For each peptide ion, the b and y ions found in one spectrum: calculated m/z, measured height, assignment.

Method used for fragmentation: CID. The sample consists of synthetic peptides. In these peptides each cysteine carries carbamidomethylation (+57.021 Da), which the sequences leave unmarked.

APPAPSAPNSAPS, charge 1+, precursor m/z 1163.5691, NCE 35
961.474 [999] "b11+",
827.389 [420] "y9+",
995.479 [220] "y11+",
572.267 [200] "y6+",
592.309 [120] "b7+",
1092.532 [110] "y12+",
1058.526 [90] "b12+",
521.272 [80] "b6+",
803.405 [50] "b9+",
643.305 [30] "y7+",
890.437 [30] "b10+",
898.427 [30] "y10+",
689.362 [20] "b8+"

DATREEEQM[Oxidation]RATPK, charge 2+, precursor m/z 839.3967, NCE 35
831.348 [999] "b7+",
781.883 [699] "y13++",
766.344 [330] "b13++",
717.818 [280] "b12++",
702.305 [180] "b6+",
746.365 [110] "y12++",
976.488 [90] "y8+",
573.263 [60] "b5+",
631.775 [60] "b10++",
345.213 [50] "y3+",
695.841 [50] "y11++",
444.220 [40] "b4+",
1105.531 [40] "y9+",
1106.442 [40] "b9+",
416.250 [30] "y4+",
572.352 [30] "y5+",
719.387 [30] "y6+",
847.445 [30] "y7+",
959.406 [30] "b8+",
1234.573 [30] "y10+",
1434.628 [30] "b12+",
244.166 [20] "y2+",
617.790 [20] "y10++",
667.294 [20] "b11++",
1333.580 [20] "b11+"

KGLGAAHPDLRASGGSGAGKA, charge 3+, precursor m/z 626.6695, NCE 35
516.283 [999] "y12++",
847.442 [749] "b9+",
830.929 [390] "b19++",
802.419 [330] "b18++",
547.283 [320] "y7+",
875.453 [260] "y20++",
766.900 [90] "b17++",
691.337 [80] "y9+",
635.362 [70] "b7+",
790.400 [70] "y18++",
498.303 [60] "b6+",
726.371 [60] "y16++",
480.767 [50] "b10++",
604.305 [50] "y8+",
738.389 [50] "b16++",
558.817 [40] "b11++",
573.797 [30] "y13++",
761.890 [30] "y17++",
762.374 [30] "y10+",
894.977 [30] "b20++",
186.124 [20] "b2+",
275.171 [20] "y3+",
427.266 [20] "b5+",
490.262 [20] "y6+",
594.336 [20] "b12++",
694.873 [20] "b15++",
1243.639 [20] "y14+",
218.150 [10] "y2+",
403.230 [10] "y5+",
424.225 [10] "b9++",
637.852 [10] "b13++",
1031.559 [10] "y12+"

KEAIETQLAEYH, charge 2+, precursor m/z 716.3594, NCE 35
1276.642 [999] "b11+",
1113.579 [879] "b10+",
990.453 [739] "y8+",
861.410 [679] "y7+",
319.140 [579] "y2+",
1174.574 [509] "y10+",
1303.616 [440] "y11+",
519.220 [400] "y4+",
984.536 [370] "b9+",
632.304 [330] "y5+",
913.499 [320] "b8+",
1103.537 [270] "y9+",
448.183 [250] "y3+",
571.309 [240] "b5+",
800.415 [190] "b7+",
442.266 [180] "b4+",
672.356 [160] "b6+",
258.145 [130] "b2+",
760.362 [110] "y6+",
329.182 [80] "b3+",
431.209 [60] "y7++",
652.312 [40] "y11++",
557.293 [30] "b10++",
638.825 [30] "b11++",
552.272 [20] "y9++",
587.791 [20] "y10++",
492.772 [10] "b9++"

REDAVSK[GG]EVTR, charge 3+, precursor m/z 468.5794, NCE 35
571.283 [999] "b5+",
417.227 [709] "y6++",
504.278 [649] "y4+",
375.235 [380] "y3+",
401.178 [320] "b3+",
276.167 [240] "y2+",
373.711 [240] "y5++",
658.315 [230] "b6+",
502.280 [160] "y8++",
472.215 [150] "b4+",
833.448 [150] "y6+",
175.119 [90] "y1+",
564.786 [90] "b9++",
615.310 [80] "b10++",
746.416 [70] "y5+",
450.730 [60] "b7++",
515.252 [50] "b8++",
329.661 [30] "b6++",
286.151 [20] "b2+",
559.794 [10] "y9++"